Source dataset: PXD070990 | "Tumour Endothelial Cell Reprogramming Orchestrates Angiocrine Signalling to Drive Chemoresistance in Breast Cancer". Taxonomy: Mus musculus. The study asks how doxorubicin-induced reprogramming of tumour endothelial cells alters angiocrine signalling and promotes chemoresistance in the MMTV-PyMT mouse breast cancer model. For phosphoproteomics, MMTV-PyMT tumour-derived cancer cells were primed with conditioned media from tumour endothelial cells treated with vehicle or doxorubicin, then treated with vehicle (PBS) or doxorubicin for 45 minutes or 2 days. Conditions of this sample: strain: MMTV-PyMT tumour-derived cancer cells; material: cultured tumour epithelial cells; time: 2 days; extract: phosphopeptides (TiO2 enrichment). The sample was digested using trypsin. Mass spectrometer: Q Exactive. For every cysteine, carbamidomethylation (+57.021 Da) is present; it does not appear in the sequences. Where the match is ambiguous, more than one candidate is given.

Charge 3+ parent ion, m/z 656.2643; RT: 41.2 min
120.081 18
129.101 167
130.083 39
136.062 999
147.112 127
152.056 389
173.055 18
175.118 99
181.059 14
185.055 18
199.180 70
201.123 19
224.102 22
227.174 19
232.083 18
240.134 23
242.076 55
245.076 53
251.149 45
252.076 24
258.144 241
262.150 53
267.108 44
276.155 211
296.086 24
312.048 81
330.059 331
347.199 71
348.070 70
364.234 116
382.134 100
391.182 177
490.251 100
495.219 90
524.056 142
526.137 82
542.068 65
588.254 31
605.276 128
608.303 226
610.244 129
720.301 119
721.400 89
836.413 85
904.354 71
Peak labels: 129.10 -> y1-H2O | 147.11 -> y1 | 199.18 -> a2 | 227.17 -> b2 | 258.14 -> y2-H2O | 276.16 -> y2 | 364.23 -> b3 | 382.13 -> internal HED | 391.18 -> y3 | 490.25 -> y4 | 495.22 -> internal LHED | 588.25 -> y5-NH3 | 605.28 -> y5 | 608.30 -> b5 | 720.30 -> y6 | 836.41 -> b7 | 904.35 -> y8-H3PO4
Match: LLHEDLDES(ph)DDDVDEK
Est. probability: 99%
Mods: phosphorylation on S9
Chemical formula: C77H120N19O39P
Precursor mass error: -0.9 ppm
Share of listed intensity explained: 41%
Bonds covered: 10 of 15
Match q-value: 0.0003
Source protein: Arf-GAP with SH3 domain, ANK repeat and PH domain-containing protein 2 (Asap2, Q7SIG6)
Location: 696-711
Taxon: Mus musculus
Measured neutral mass: 1965.771 Da